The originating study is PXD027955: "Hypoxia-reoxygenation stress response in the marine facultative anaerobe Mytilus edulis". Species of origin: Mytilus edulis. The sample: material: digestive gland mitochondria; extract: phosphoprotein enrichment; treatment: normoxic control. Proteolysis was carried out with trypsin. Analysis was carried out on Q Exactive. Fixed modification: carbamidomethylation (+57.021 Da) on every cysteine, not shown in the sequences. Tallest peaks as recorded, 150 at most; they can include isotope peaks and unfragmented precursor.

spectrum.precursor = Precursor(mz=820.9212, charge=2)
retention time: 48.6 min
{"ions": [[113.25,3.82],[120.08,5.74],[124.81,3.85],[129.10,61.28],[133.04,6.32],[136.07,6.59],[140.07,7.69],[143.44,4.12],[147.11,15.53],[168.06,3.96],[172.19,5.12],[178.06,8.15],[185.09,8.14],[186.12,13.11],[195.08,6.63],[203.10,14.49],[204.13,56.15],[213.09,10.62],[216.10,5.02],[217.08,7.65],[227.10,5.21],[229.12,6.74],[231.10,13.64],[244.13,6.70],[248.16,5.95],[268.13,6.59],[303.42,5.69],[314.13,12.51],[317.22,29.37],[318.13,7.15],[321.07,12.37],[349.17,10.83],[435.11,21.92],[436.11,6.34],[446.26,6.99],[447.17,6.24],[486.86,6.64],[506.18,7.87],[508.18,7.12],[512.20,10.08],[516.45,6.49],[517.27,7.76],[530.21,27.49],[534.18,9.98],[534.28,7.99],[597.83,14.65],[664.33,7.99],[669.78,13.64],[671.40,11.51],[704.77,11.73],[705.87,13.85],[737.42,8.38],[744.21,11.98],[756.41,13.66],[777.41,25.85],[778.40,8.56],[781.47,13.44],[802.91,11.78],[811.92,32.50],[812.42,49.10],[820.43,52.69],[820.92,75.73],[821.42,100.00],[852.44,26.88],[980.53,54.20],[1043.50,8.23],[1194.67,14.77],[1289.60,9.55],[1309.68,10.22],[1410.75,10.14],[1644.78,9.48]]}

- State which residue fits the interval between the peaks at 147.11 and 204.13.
  With a residue mass of 57.02, glycine (G) matches the gap of 57.02.

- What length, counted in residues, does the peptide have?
  Residue count: 14.

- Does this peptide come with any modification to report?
  None.

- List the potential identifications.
  ETTDTIKDKYEIGK (secure)

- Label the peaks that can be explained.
  147.11 y1, 204.13 y2, 317.22 y3, 446.26 y4, 737.42 y6, 852.44 y7, 980.53 y8, 1194.67 y10, 597.83 y10^2, 1309.68 y11, 1410.75 y12, 705.87 y12^2, 756.41 y13^2, 231.10 b2, 447.17 b4, 129.10 y1-H2O, 186.12 y2-H2O, 213.09 b2-H2O, 314.13 b3-H2O, 530.21 b5-H2O, 203.10 a2, 811.92 precursor-H2O^2, 812.42 precursor-NH3^2, 820.92 precursor^2, 217.08 int(TD), 244.13 int(KD), 318.13 int(TTD), 136.07 immonium Y, 821.42 precursor^2 13C

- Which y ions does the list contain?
  y1, y2, y3, y4, y6, y7, y8, y10, y11, y12 and y13.

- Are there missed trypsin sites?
  No cut occurred after K7 and K9, so the count is 2.